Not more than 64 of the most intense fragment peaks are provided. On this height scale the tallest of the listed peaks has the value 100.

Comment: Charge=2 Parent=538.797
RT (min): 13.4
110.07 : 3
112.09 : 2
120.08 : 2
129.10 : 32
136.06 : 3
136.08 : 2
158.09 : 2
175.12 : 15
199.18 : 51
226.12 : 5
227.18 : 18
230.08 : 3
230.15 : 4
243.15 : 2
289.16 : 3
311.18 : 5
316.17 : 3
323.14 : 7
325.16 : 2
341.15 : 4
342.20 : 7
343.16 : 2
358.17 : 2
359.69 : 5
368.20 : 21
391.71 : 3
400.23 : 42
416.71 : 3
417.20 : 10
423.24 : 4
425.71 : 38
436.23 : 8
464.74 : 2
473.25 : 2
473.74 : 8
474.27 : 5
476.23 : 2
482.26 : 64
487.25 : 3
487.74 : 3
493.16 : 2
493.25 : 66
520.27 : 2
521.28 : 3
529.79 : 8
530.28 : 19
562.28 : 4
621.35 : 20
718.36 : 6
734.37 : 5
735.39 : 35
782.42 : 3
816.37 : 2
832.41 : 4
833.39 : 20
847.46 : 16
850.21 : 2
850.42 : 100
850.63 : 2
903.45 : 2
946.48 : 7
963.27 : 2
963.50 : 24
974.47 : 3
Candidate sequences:
* ILDNKGFNR (prob. 0.99)
PTMs: none | Backbone bonds with an ion: 8 of 8 | From protein: 4Fe-4S ferredoxin-type domain-containing protein (GFC01_00375, A0A6N7IMA7) | Position in protein: 25-33 | Order not shown by the fragments: none
Fragment assignments:
175.12: y1
289.16: y2
436.23: y3
493.25: y4
621.35: y5
311.18: y5 2+
735.39: y6
368.20: y6 2+
850.42: y7
425.71: y7 2+
963.50: y8
482.26: y8 2+
227.18: b2
342.20: b3
158.09: y1-NH3
476.23: y4-NH3
718.36: y6-NH3
359.69: y6-NH3 2+
832.41: y7-H2O
833.39: y7-NH3
416.71: y7-H2O 2+
417.20: y7-NH3 2+
946.48: y8-NH3
473.25: y8-H2O 2+
473.74: y8-NH3 2+
199.18: a2
529.79: p-H2O 2+
530.28: p-NH3 2+
230.08: internal DN
243.15: internal NK
343.16: internal LDN
358.17: internal DNK
112.09: immonium R-NH3
120.08: immonium F

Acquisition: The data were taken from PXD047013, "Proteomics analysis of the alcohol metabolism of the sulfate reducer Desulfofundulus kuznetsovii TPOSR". Species: Desulfofundulus sp. TPOSR. Sample conditions: strain: TPOSR (DSM 110707); genome: GCF_011393055.1; material: cells; treatment: lactate (20 mM) as electron donor; time: mid-exponential phase. Digested with trypsin. The mass spectrometer used was Orbitrap Exploris 480, with HCD as the fragmentation method.